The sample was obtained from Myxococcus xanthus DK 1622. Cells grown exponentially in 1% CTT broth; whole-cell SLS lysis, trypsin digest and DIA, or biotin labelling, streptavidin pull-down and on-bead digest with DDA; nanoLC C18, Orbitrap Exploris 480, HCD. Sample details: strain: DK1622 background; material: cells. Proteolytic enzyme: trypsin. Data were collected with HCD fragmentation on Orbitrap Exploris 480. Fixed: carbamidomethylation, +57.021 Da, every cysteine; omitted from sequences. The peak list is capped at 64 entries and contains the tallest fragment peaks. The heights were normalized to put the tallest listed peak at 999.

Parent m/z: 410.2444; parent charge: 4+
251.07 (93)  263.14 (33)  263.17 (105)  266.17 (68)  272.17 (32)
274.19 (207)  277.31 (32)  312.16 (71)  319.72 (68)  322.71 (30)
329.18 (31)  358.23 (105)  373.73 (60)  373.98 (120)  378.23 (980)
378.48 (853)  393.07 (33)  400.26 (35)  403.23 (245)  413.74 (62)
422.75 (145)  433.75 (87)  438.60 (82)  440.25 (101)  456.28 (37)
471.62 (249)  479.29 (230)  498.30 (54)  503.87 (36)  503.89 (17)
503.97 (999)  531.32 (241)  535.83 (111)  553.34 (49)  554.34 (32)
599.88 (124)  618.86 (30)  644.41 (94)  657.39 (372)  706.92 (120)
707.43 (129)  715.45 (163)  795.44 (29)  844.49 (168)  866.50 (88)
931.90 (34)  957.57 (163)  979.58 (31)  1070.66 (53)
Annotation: 274.19 y2, 403.23 y3, 531.32 y4, 266.17 y4++, 644.41 y5, 322.71 y5++, 715.45 y6, 358.23 y6++, 844.49 y7, 422.75 y7++, 957.57 y8, 479.29 y8++, 1070.66 y9, 535.83 y9++, 599.88 y10++, 400.26 y10+++, 657.39 y11++, 438.60 y11+++, 706.92 y12++, 471.62 y12+++, 503.97 y13+++, 378.23 y13++++, 413.74 y7-H2O++, 312.16 int(PVD), 440.25 int(PVDK), 456.28 int(VDKI), 378.48 y13++++ isotope, 707.43 y12++ isotope
Likeliest peptide: GAPVDKIIEAIKEVR (0.99)
Chemical formula: C73H128N20O22 | Monoisotopic mass: 1636.9512 Da | Mass error: -1.7 ppm | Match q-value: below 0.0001 | Protein match: DNA-binding response regulator, LuxR family (MXAN_4072, Q1D523) | Residues: 120-134 | Observed mass: 1636.948 Da